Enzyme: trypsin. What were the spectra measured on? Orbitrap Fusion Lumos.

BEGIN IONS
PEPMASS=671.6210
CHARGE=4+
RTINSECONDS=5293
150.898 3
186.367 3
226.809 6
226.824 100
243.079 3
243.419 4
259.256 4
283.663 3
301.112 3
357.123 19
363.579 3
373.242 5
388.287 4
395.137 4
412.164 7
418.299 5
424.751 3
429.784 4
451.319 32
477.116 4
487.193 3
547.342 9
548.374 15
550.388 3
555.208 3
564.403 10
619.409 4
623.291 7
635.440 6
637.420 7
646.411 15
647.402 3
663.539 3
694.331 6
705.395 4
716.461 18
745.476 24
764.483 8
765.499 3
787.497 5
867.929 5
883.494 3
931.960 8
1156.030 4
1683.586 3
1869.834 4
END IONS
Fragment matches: int(NDA) = 301.112 | b1 = 418.299 | y1 = 451.319 | b2 = 547.342 | y2 = 564.403 | y3 = 635.440 | b3 = 646.411 | b4 = 745.476 | y4 = 764.483
Likeliest peptide: [+304.2071]-IEVVIANNDAMAM[+15.9949]GAVEALK[+304.2071], probability 45% or [+304.2071]-IEVVIANNDAM[+15.9949]AMGAVEALK[+304.2071], probability 40%
Too few site-determining ions to place the modification firmly.